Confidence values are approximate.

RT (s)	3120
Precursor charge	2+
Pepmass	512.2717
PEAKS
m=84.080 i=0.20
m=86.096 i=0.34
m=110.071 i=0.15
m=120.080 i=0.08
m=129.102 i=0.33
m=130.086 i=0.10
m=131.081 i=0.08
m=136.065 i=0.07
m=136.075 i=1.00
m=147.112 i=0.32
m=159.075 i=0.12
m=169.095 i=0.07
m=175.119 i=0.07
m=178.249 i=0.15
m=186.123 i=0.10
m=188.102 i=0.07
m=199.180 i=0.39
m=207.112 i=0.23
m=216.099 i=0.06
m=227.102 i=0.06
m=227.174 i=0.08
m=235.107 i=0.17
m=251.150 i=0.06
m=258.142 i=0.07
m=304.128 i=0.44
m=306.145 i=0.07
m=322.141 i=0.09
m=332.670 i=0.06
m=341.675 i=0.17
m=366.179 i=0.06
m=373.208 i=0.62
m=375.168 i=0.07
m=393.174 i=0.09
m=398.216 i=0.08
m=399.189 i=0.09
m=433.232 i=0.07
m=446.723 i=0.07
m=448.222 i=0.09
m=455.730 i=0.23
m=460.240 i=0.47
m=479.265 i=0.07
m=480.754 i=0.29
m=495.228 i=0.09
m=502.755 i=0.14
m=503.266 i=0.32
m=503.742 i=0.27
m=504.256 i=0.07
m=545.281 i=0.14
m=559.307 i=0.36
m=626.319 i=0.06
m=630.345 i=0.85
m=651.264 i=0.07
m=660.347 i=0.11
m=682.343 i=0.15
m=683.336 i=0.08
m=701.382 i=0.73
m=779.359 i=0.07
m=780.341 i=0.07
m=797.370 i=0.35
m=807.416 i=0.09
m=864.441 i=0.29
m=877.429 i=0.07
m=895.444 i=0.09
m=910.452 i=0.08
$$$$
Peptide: LLDHFNHK - confident, 99%
Modifications: none
Elemental formula: C47H70N14O12
Monoisotopic mass: 1022.5298 Da
Error: -0.9 ppm
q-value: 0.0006
Order taken from the database: N6-H7
Peak assignments:
m/z 147.11: y1
m/z 398.22: y3
m/z 545.28: y4
m/z 682.34: y5
m/z 341.68: y5++
m/z 797.37: y6
m/z 399.19: y6++
m/z 910.45: y7
m/z 455.73: y7++
m/z 227.17: b2
m/z 479.27: b4
m/z 626.32: b5
m/z 877.43: b7
m/z 129.10: y1-H2O
m/z 130.09: y1-NH3
m/z 779.36: y6-H2O
m/z 780.34: y6-NH3
m/z 446.72: y7-H2O++
m/z 199.18: a2
m/z 503.27: prec-H2O++
m/z 366.18: internal LDH
m/z 84.08: immonium K-NH3
m/z 86.10: immonium L/I
m/z 110.07: immonium H
m/z 120.08: immonium F
Another precursor seems to contribute: GTYAAVSPEK/2 at m/z 511.76, with b2 159.08, b3 322.14, y3 373.21, b4 393.17, y4 460.24, y5 559.31, y6 630.35, y7 701.38, y8 864.44

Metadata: Sample conditions: organism: Saccharomyces cerevisiae. Enzyme used for proteolysis: trypsin. Dissociation method: HCD.